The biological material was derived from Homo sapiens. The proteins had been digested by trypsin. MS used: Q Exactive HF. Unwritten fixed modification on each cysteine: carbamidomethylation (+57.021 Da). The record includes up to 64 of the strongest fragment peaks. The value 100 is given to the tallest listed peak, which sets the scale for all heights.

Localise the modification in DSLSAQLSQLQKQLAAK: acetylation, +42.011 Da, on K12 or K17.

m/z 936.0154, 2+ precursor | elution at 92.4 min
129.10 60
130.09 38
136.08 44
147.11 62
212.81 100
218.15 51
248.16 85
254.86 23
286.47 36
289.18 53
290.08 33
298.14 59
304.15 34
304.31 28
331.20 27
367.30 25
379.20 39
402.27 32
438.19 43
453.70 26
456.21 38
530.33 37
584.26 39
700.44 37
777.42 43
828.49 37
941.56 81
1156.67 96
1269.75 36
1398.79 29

The signal assigned to y1 at 147.11, y2 at 218.15 and y3 at 289.18 is compatible with K12 and not with K17. The site of modification is K12; the peptide is DSLSAQLSQLQK(ac)QLAAK.

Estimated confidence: secure
Fragment ions:
| m/z | ion |
|---|---|
| 1156.67 | y10 |
| 147.11 | y1 |
| 129.10 | y1-H2O |
| 298.14 | b3-H2O |
| 289.18 | y3 |
| 218.15 | y2 |
| 584.26 | b6-H2O |
| 456.21 | b5-H2O |
| 130.09 | y1-NH3 |
| 828.49 | y7 |
| 700.44 | y6 |
| 530.33 | y5 |
| 1269.75 | y11 |
| 402.27 | y4 |